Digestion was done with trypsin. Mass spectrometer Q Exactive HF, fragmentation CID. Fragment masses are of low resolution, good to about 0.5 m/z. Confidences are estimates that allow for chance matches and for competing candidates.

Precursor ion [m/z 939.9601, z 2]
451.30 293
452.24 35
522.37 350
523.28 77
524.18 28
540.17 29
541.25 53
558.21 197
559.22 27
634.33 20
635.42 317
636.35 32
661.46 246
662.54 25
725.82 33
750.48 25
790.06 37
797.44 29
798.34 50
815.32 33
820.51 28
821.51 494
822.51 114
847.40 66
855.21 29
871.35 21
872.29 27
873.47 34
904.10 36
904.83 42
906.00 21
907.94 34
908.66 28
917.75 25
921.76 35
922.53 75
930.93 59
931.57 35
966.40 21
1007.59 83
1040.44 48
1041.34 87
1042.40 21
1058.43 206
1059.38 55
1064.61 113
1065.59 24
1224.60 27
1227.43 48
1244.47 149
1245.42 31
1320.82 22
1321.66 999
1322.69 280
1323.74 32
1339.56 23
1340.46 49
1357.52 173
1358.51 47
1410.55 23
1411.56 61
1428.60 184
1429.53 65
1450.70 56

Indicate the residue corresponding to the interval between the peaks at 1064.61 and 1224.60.
The difference is 159.99, which corresponds to cysteine (C) with carbamidomethylation, residue mass 160.03.

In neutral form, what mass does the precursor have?
M = (m/z − 1.00728) × 2 = 1877.906 Da.

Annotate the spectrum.
y1 +K[TMTpro] at 451.30, y2 +A at 522.37, y3 +L at 635.42, y4 +W at 821.51, y5 +W at 1007.59, y6 +G at 1064.61, y7 +C[Carbamidomethyl] at 1224.60, y8 +P at 1321.66, y8++ at 661.46, y9 +E at 1450.70, y9++ at 725.82, y11++ +DQ at 847.40, b5 at 558.21, b7 +PC[Carbamidomethyl] at 815.32, b8 +G at 872.29, b9 +W at 1058.43, b10 +W at 1244.47, b11 +L at 1357.52, b12 +A at 1428.60, b5-H2O at 540.17, b5-NH3 at 541.25, b7-NH3 at 798.34, b8-NH3 at 855.21, b9-H2O at 1040.44, b9-NH3 at 1041.34, b10-NH3 at 1227.43, b11-H2O at 1339.56, b11-NH3 at 1340.46, b12-H2O at 1410.55, b12-NH3 at 1411.56, precursor-H2O++ at 930.93, y1 iso1 at 452.24, y2 iso1 at 523.28, b5 iso1 at 559.22, y3 iso1 at 636.35, y4 iso1 at 822.51, b9-NH3 iso1 at 1042.40, b9 iso1 at 1059.38, y6 iso1 at 1065.59, b10 iso1 at 1245.42, y8 iso1 at 1322.69, b11 iso1 at 1358.51, b12 iso1 at 1429.53

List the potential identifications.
{"ANDQEPC[Carbamidomethyl]GWWLAK[TMTpro]": "99%"}

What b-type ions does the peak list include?
b5, b7, b8, b9, b10, b11 and b12.

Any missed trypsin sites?
Missed cleavages: none.

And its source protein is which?
RNA-binding protein FXR1 (FXR1, P51114), residues 71 to 83.